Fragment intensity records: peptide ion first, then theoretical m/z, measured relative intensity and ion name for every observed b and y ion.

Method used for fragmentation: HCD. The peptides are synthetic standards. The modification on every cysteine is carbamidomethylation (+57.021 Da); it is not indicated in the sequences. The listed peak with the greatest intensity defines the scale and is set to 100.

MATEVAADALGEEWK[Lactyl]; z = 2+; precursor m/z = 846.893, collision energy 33
203.085 32 b(2)+
304.133 34 b(3)+
433.175 25 b(4)+
532.244 10 b(5)+
663.298 12 y(4)+
720.320 53 y(5)+
833.404 22 y(6)+
904.441 41 y(7)+
1019.468 47 y(8)+
1090.505 55 y(9)+
1161.542 100 y(10)+
1260.611 34 y(11)+
1389.653 8 y(12)+

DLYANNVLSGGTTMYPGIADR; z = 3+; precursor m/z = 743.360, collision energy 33
175.119 49 y(1)+
229.118 97 b(2)+
290.146 3 y(2)+
361.183 14 y(3)+
392.182 61 b(3)+
396.206 2 y(7)++
463.219 15 b(4)+
474.267 4 y(4)+
531.289 21 y(5)+
577.262 2 b(5)+
628.341 100 y(6)+
769.388 2 y(15)++
791.405 54 y(7)+
826.409 7 y(16)++

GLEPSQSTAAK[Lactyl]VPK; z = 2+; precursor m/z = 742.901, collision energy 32
147.113 13 y(1)+
171.113 81 b(2)+
244.166 100 y(2)+
300.155 7 b(3)+
343.234 26 y(3)+
393.740 1 y(7)++
397.208 2 b(4)+
484.240 4 b(5)+
501.285 9 y(9)++
543.350 12 y(4)+
544.801 1 y(10)++
593.327 86 y(11)++
612.299 2 b(6)+
614.387 24 y(5)+
657.849 1 y(12)++
685.424 22 y(6)+
699.331 10 b(7)+
786.472 27 y(7)+
871.416 2 b(9)+
873.504 48 y(8)+
1001.563 21 y(9)+
1088.595 22 y(10)+
1142.569 1 b(11)+
1185.647 46 y(11)+
1241.637 3 b(12)+
1314.690 4 y(12)+

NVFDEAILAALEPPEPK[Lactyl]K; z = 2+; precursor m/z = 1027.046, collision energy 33
147.113 1 y(1)+
214.119 8 b(2)+
347.229 4 y(2)+
361.187 4 b(3)+
444.282 38 y(3)+
476.214 2 b(4)+
573.324 1 y(4)+
605.257 3 b(5)+
670.377 7 y(5)+
676.294 12 b(6)+
767.430 100 y(6)+
789.378 8 b(7)+
896.472 5 y(7)+
902.462 3 b(8)+
973.499 4 b(9)+
1009.556 7 y(8)+
1044.536 2 b(10)+
1080.594 13 y(9)+
1151.631 14 y(10)+
1264.715 13 y(11)+
1377.799 4 y(12)+
1448.836 1 y(13)+
1577.879 1 y(14)+
1692.905 1 y(15)+

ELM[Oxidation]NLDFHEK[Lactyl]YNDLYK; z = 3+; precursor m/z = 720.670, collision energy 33
147.113 100 y(1)+
243.134 19 b(2)+
310.176 38 y(2)+
408.200 11 y(6)++
423.260 9 y(3)+
508.258 32 y(7)++
641.309 22 y(9)++
714.843 11 y(10)++
772.357 14 y(11)++
815.393 16 y(6)+
828.899 13 y(12)++
1015.509 57 y(7)+
1144.552 31 y(8)+

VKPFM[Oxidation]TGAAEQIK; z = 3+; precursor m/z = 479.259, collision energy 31
147.113 74 y(1)+
228.171 22 b(2)+
260.197 100 y(2)+
294.671 6 y(5)++
325.223 1 b(3)+
330.190 3 y(6)++
360.691 4 b(6)++
388.255 12 y(3)+
389.202 32 b(7)++
482.742 2 y(9)++
517.298 19 y(4)+
588.335 71 y(5)+
604.803 26 y(11)++
619.327 5 b(5)+
645.332 5 b(12)++
659.372 31 y(6)+
668.850 21 y(12)++
716.394 44 y(7)+
720.375 1 b(6)+
777.396 40 b(7)+
817.441 35 y(8)+
848.433 1 b(8)+
964.477 4 y(9)+
1048.513 1 b(10)+
1111.545 4 y(10)+
1208.598 1 y(11)+

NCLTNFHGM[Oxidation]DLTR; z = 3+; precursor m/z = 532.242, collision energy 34
175.119 100 y(1)+
389.251 22 y(3)+
423.200 36 y(7)++
496.735 23 y(8)++
504.278 12 y(4)+
553.756 15 y(9)++
604.280 26 y(10)++
708.334 31 y(6)+
845.393 28 y(7)+

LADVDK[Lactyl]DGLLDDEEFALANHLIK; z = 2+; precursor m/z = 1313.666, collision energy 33
147.113 13 y(1)+
185.128 17 b(2)+
260.197 12 y(2)+
300.155 100 b(3)+
373.281 12 y(3)+
399.224 16 b(4)+
510.340 44 y(4)+
514.251 29 b(5)+
624.383 45 y(5)+
695.420 42 y(6)+
714.367 18 b(6)+
808.504 21 y(7)+
829.394 10 b(7)+
879.541 26 y(8)+
886.415 15 b(8)+
999.499 16 b(9)+
1026.609 27 y(9)+
1155.652 16 y(10)+
1284.695 28 y(11)+
1399.722 25 y(12)+
1514.749 50 y(13)+
1627.833 53 y(14)+
1797.938 32 y(16)+
1912.965 18 y(17)+

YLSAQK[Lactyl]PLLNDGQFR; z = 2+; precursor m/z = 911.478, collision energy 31
175.119 11 y(1)+
277.155 11 b(2)+
322.187 2 y(2)+
364.187 11 b(3)+
425.214 1 y(7)++
435.224 2 b(4)+
450.246 1 y(3)+
507.267 21 y(4)+
530.283 4 y(9)++
563.282 4 b(5)+
622.294 4 y(5)+
630.341 4 y(10)++
729.889 1 y(12)++
736.337 16 y(6)+
763.398 7 b(6)+
773.405 1 y(13)++
849.421 7 y(7)+
962.505 2 y(8)+
1059.558 100 y(9)+
1086.619 1 b(9)+
1259.674 16 y(10)+
1387.733 5 y(11)+
1458.770 1 y(12)+
1545.802 6 y(13)+